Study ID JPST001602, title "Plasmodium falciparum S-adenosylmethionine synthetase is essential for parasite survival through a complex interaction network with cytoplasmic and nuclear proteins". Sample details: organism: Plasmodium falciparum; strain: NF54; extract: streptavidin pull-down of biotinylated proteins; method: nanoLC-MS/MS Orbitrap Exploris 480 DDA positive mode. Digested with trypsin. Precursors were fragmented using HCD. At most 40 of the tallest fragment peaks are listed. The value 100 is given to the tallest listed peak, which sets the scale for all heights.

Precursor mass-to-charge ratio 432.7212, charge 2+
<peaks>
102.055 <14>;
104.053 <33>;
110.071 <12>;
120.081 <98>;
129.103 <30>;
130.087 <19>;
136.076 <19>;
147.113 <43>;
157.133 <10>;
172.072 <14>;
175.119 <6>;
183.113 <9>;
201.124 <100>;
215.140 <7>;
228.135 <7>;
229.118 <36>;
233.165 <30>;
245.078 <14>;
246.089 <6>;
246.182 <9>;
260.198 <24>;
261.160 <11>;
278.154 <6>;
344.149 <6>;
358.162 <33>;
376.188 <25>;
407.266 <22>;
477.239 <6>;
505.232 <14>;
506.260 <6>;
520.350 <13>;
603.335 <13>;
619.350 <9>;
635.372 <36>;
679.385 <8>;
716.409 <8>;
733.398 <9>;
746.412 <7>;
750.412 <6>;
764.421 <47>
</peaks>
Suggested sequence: MNIDIMK
P(correct): 0.98
Could also be: none
PTMs: none
Formula: C36H65N9O11S2
Cleavages seen: 5 of 6
Observed mass: 863.428 Da
Peak labels:
<peaks>
102.055 <14> [none];
104.053 <33> [imm. M];
110.071 <12> [none];
120.081 <98> [none];
129.103 <30> [y(1)-H2O];
130.087 <19> [y(1)-NH3];
136.076 <19> [none];
147.113 <43> [y(1)];
157.133 <10> [none];
172.072 <14> [none];
175.119 <6> [none];
183.113 <9> [none];
201.124 <100> [none];
215.140 <7> [none];
228.135 <7> [none];
229.118 <36> [none];
233.165 <30> [none];
245.078 <14> [none];
246.089 <6> [b(2)];
246.182 <9> [none];
260.198 <24> [none];
261.160 <11> [none];
278.154 <6> [y(2)];
344.149 <6> [none];
358.162 <33> [none];
376.188 <25> [none];
407.266 <22> [none];
477.239 <6> [none];
505.232 <14> [none];
506.260 <6> [y(4)];
520.350 <13> [none];
603.335 <13> [none];
619.350 <9> [y(5)];
635.372 <36> [none];
679.385 <8> [none];
716.409 <8> [none];
733.398 <9> [y(6)];
746.412 <7> [none];
750.412 <6> [none];
764.421 <47> [none]
</peaks>